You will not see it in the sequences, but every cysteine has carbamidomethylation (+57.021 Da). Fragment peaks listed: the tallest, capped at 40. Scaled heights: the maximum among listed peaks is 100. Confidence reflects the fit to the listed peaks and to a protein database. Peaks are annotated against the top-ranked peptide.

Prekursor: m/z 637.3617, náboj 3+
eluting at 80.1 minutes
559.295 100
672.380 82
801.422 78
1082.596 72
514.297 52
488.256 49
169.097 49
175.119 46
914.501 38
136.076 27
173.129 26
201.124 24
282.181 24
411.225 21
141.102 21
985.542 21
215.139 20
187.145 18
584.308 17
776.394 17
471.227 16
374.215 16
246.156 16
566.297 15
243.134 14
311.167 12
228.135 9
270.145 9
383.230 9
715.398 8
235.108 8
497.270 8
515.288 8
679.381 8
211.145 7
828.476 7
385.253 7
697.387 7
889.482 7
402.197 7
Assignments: {"141.102": "int PA-CO", "169.097": "int PA", "173.129": "a2", "175.119": "y1", "201.124": "b2", "211.145": "int LP", "215.139": "int LE-CO", "228.135": "int VQ", "243.134": "int LE", "246.156": "y2", "270.145": "b3-H2O", "282.181": "int LPA", "374.215": "y3", "402.197": "int SSVQ", "411.225": "int PALE", "471.227": "y4-NH3", "488.256": "y4", "497.270": "b5-H2O", "559.295": "y5", "584.308": "b6-H2O", "672.380": "y6", "697.387": "b7-H2O", "715.398": "b7", "801.422": "y7", "828.476": "b8", "914.501": "y8", "985.542": "y9", "1082.596": "y10"}
Putative IDs:
- ISSVQSILPALELANQAR (prob. 99%)
Mods: none
Theoretical neutral mass: 1909.0633 Da
Error: -0.0 ppm
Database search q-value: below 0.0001
Source protein: Heat shock protein 60 (DPMN_062056, A0A9D4HIY9)
Taxon: Dreissena polymorpha
Measured neutral mass: 1909.063 Da
Order not fixed by the main ion series: I1-S2, S3-I7

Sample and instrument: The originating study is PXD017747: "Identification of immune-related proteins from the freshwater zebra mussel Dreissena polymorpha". The sample analysed here came from Dreissena polymorpha. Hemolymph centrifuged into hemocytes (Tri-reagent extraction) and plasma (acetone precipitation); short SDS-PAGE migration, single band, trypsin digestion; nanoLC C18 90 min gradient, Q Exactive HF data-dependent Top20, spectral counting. For digestion, trypsin was used. Measured on Q Exactive HF.